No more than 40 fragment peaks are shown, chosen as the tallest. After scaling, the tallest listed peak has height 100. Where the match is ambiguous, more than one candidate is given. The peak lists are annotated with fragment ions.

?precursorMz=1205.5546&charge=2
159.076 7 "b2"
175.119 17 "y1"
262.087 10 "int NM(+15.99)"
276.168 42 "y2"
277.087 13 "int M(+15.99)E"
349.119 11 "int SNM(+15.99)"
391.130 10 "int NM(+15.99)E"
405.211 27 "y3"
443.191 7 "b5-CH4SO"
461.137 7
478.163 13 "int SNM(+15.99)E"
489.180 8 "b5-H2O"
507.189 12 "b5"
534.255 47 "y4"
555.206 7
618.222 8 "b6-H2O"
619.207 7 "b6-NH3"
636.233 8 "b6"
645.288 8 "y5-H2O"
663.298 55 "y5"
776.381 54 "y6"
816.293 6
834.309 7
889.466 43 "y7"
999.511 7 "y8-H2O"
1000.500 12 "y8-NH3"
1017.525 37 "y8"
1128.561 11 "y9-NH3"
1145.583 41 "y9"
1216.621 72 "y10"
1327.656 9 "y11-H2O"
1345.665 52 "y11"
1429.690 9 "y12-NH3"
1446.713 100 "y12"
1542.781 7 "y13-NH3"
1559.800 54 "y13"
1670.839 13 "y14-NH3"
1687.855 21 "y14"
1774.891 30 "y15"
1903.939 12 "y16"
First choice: SASNM(+15.99)ESQLTEAQQLLEEETR 99%
Mods: oxidation on M5
Chemical formula: C96H160N28O42S
Monoisotopic mass: 2409.0966 Da
Mass error: -0.8 ppm
Measured neutral mass: 2409.095 Da
Residues the ladder does not order: S1-A2, S3-M5

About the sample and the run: The sample under study is from Drosophila melanogaster. Conditions of this sample: strain: Schneider 2 (S2) cells; material: cultured cells; medium: Sf-900II serum-free medium. Proteins were subjected to digestion with trypsin.